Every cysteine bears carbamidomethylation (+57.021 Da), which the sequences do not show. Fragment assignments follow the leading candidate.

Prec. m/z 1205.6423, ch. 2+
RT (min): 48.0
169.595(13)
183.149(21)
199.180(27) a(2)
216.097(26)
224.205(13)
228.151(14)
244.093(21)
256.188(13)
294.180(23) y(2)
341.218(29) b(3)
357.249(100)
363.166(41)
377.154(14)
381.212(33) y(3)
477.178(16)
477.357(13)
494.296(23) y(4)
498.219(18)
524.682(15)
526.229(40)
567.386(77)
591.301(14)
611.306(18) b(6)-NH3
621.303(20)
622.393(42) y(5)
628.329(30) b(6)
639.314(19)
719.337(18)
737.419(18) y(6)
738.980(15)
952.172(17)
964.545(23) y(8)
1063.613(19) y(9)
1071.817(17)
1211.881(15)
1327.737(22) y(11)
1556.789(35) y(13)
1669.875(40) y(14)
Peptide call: IINETGILNDTYVNLDKLSFK, probability 0.99
PTMs: none
Explained intensity: 39%
Species: Flavobacterium johnsoniae
Observed mass: 2409.270 Da
Order not shown by the fragments: I1-N3, E4-G6, N9-D10, T11-Y12, N14-L15, F20-K21

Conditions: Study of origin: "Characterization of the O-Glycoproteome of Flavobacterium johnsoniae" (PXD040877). The sample was sourced from Flavobacterium johnsoniae UW101. Sample details: strain: UW101; extract: SDS-PAGE gel bands, trypsin digest. The sample was digested using trypsin. Acquired on Orbitrap Fusion Lumos.